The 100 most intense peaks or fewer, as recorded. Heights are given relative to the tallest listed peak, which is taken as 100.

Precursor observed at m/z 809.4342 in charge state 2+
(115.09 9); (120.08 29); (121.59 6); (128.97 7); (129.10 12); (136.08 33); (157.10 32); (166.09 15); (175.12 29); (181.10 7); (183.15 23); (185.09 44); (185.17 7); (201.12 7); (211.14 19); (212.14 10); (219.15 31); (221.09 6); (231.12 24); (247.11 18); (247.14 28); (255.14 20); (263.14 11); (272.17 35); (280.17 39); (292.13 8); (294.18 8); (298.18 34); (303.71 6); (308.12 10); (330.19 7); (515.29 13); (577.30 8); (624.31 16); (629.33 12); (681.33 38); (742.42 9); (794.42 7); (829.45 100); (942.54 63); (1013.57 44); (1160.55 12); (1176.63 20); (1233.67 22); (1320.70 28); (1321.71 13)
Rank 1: SPLSGYAISLNSGVPR
Conf.: confident, 99%
Monoisotopic mass: 1616.8522 Da
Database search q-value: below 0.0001
Taxon: Priestia megaterium
Order not fixed by the main ion series: S1-P2, S12-V14
Peak annotations:
- 829.45: y8
- 942.54: y9
- 1013.57: y10
- 185.09: b2
- 280.17: b3-H2O
- 272.17: y2
- 298.18: b3
- 136.08: immonium Y
- 157.10: a2
- 175.12: y1
- 1320.70: y13
- 183.15: internal PL-CO
- 1233.67: y12
- 1176.63: y11
- 255.14: y2-NH3
- 211.14: internal PL
- 515.29: y5
- 629.33: y6
- 308.12: internal SGY
- 742.42: y7
- 292.13: internal GYA
- 201.12: internal LS
- 221.09: internal GY

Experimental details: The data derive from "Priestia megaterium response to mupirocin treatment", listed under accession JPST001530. The biological source of the sample is Priestia megaterium NBRC 15308 = ATCC 14581. Recorded for this sample: strain: NBRC 15308 (ATCC 14581). Cleavage enzyme: trypsin. The measurements were made on Q Exactive.